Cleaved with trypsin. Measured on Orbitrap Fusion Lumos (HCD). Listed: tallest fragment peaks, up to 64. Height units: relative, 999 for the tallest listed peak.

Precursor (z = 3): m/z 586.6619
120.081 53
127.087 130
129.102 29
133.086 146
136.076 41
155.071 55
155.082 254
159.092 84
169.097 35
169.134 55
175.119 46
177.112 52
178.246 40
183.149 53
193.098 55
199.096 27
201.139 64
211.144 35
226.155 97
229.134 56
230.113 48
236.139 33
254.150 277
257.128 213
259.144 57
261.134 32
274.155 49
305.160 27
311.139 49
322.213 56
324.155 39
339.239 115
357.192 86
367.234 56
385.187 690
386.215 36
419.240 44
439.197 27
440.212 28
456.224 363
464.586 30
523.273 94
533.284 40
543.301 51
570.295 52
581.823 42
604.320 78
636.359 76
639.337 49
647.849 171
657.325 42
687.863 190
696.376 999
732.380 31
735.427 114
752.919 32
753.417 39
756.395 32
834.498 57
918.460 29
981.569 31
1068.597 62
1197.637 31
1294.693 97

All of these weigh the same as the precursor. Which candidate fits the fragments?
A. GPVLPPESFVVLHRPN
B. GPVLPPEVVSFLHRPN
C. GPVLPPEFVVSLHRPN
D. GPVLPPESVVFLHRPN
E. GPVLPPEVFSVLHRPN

Choose A, GPVLPPESFVVLHRPN.

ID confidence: very strong
Assigned peaks:
696.38	y12++
254.15	b3
155.08	b2
687.86	y12-NH3++
647.85	y11++
127.09	a2
339.24	a4
735.43	y6
226.16	a3
1294.69	y11
523.27	y4
636.36	y5
1068.60	y9
834.50	y7
367.23	b4
120.08	immonium F
183.15	int(LP-CO)
639.34	y11-NH3++
230.11	y2
657.33	int(PPESFV)
324.16	int(PPE)
753.42	y13++ isotope
386.22	y3
211.14	int(LP)
236.14	b3-H2O
752.92	y13++
981.57	y8
1197.64	y10